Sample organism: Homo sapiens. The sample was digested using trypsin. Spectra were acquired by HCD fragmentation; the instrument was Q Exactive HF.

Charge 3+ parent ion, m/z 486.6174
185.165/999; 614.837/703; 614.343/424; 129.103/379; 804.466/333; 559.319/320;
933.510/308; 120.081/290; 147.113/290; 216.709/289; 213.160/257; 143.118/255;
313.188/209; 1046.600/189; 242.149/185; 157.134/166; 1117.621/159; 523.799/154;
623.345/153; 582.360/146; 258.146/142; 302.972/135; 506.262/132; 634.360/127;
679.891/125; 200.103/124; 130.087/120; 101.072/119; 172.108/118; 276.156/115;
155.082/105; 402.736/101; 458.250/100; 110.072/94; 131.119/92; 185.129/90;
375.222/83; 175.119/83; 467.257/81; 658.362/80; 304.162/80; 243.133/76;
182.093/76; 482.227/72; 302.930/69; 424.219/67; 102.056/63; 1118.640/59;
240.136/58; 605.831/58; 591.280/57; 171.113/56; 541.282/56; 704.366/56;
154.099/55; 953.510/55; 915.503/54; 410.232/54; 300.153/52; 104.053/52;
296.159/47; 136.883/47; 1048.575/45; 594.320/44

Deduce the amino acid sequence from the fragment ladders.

The precursor appears at m/z 486.6174 with charge 3+; its neutral mass is 1456.830 Da.

y ladder (C-terminus first), start = water + proton (19.018):
y1 147.113: +128.095 = K
y2 276.156: +129.043 = E
y3 375.222: +99.066 = V
y4 506.262: +131.040 = M
y5 634.360: +128.098 = K
y7 804.466: +170.106 = a mass that would fit A + V, or G + L/I
y8 933.510: +129.044 = E
y9 1046.600: +113.090 = L/I
y10 1117.621: +71.021 = A
From the final y ion to the whole peptide (MH+): 340.22 = an unassigned stretch

Combined: [340.22 Da]ALE[170.106 Da]KMVEK. These steps give only the mass of each gap. Mass does not tell L from I, so L stands for either.

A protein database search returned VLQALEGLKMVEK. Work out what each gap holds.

- VLQ: calculated 340.211, observed 340.22
- GL: calculated 170.106, observed 170.106
Peptide mass: 1456.832 Da (calculated).

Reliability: almost certain, 99%
Assignments: 185.17 is a2 | 614.84 is y11-17^2 | 614.34 is y11-18^2 | 129.10 is y1-18 | 804.47 is y7 | 559.32 is y10^2 | 933.51 is y8 | 147.11 is y1 | 213.16 is b2 | 143.12 is int. GL-28 | 313.19 is int. LQA | 1046.60 is y9 | 242.15 is int. LQ | 157.13 is int. AL-28 | 1117.62 is y10 | 523.80 is y9^2 | 623.35 is y11^2 | 258.15 is y2-18 | 506.26 is y4 | 634.36 is y5 | 679.89 is y12^2 | 200.10 is int. QA | 130.09 is y1-17 | 101.07 is Imm-Q | 172.11 is int. QA-28 | 276.16 is y2 | 402.74 is y7^2 | 458.25 is y8-18^2 | 185.13 is int. AL | 375.22 is y3 | 467.26 is y8^2 | 243.13 is int. LE | 102.06 is Imm-E | 171.11 is int. GL | 915.50 is y8-18 | 300.15 is int. LEG | 104.05 is Imm-M